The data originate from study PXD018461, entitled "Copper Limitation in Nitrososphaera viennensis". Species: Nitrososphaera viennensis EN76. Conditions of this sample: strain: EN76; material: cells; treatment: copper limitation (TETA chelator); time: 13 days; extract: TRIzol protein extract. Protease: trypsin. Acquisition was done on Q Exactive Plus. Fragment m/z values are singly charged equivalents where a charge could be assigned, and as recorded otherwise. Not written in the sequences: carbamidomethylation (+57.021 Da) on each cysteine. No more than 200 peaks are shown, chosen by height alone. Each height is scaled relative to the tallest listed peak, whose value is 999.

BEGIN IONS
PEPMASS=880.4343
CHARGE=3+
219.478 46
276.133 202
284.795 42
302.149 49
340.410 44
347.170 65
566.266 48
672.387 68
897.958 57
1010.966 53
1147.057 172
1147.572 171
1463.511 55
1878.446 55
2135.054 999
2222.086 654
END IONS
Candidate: AGFAASPQDAMQALRDFAIELSSSR
Chance of being right: 0.60
Observed mass: 2638.281 Da
Assigned peaks: {"897.958": "y16++", "2135.054": "y19 +PQD", "2222.086": "y20 +S", "1147.057": "y21++ +A", "276.133": "b3 +AGF", "347.170": "b4 +A"}